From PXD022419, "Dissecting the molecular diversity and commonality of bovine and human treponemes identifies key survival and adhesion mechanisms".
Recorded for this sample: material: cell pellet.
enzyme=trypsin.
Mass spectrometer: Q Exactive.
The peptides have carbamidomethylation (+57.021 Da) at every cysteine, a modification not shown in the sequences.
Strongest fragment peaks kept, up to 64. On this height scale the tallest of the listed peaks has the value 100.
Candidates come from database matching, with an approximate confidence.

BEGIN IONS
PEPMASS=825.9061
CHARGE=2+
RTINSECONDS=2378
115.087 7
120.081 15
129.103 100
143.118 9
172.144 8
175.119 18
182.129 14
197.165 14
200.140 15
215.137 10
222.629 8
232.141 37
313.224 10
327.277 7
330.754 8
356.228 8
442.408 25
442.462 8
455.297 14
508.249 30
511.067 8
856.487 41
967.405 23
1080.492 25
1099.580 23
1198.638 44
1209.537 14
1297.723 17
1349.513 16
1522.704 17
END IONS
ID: KAIEELNETDFEGR (almost certain)
Modified residues: none; Calculated monoisotopic mass: 1649.7897 Da; Error: +4.8 ppm; Protein match: RNA-binding protein (rbpD, A0A0B7GZV0); Location: 59-72; Neutral mass: 1649.798 Da; Stretches of unproven order: N7-D10, F11-E12
Ion assignments: 120.081 immonium F | 172.144 a2 | 175.119 y1 | 182.129 b2-H2O | 200.140 b2 | 232.141 y2 | 313.224 b3 | 508.249 y4 | 967.405 y8 | 1080.492 y9 | 1209.537 y10 | 1522.704 y13